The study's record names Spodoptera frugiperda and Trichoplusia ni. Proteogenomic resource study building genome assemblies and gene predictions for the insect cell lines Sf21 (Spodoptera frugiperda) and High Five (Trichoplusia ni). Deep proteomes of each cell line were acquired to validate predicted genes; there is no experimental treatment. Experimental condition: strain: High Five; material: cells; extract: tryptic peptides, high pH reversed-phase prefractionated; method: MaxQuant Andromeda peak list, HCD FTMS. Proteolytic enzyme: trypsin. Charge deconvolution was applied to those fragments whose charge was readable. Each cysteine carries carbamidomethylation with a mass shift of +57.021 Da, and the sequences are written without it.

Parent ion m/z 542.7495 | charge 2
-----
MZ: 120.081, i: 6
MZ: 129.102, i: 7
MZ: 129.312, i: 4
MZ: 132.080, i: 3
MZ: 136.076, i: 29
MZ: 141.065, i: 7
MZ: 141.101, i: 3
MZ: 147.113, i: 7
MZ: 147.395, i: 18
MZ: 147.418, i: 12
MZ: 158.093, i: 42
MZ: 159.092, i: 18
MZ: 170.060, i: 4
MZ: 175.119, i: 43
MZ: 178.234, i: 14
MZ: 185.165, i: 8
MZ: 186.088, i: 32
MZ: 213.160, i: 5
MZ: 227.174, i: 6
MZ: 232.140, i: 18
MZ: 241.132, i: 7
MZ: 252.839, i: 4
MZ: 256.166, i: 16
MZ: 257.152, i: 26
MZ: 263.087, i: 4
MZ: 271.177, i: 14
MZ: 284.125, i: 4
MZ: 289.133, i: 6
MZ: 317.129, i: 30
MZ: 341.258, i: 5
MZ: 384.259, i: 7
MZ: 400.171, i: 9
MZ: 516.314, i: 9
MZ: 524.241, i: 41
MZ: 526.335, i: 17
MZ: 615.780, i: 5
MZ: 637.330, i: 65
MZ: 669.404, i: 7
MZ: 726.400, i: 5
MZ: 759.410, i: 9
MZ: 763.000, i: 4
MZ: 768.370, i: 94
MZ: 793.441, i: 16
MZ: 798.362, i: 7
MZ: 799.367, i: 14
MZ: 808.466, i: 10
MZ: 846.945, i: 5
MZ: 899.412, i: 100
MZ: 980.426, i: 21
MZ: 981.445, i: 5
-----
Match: NAMMLYEGR, 0.99
Modified residues: none
Monoisotopic mass: 1083.4841 Da
Bonds covered: 6 of 8
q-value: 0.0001
From protein: F-box only protein 33 (LOC113495616, A0A7E5VPL6)
Organism: Trichoplusia ni
Precursor neutral mass: 1083.484 Da
Annotated peaks: 899.412 -> y(7), 768.370 -> y(6), 637.330 -> y(5), 175.119 -> y(1), 158.093 -> a(2), 524.241 -> y(4), 186.088 -> b(2), 317.129 -> b(3), 136.076 -> imm Y, 232.140 -> y(2), 289.133 -> a(3), 263.087 -> internal MM